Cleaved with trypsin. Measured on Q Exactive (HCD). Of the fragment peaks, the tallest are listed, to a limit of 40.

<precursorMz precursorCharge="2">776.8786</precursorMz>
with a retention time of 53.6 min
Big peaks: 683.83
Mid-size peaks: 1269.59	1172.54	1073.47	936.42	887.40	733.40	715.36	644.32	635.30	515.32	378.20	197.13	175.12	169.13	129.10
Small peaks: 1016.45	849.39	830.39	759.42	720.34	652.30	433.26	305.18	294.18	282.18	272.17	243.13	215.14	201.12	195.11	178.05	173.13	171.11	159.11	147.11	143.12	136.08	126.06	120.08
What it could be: {"SVPPVGEGDAPMGPSR": "very high"}
Mods: none; Chemical formula: C65H105N19O23S; Calculated mass: 1551.7351 Da; Precursor error: +4.8 ppm; Share of listed intensity explained: 65%
Peak assignments:
* 159.11 = a2
* 169.13 = internal VP-CO
* 175.12 = y1
* 195.11 = internal PP
* 197.13 = internal VP
* 294.18 = internal VPP
* 635.30 = y13^2
* 644.32 = y6
* 683.83 = y14^2
* 715.36 = y7
* 830.39 = y8
* 887.40 = y9
* 1016.45 = y10
* 1073.47 = y11
* 1172.54 = y12
* 1269.59 = y13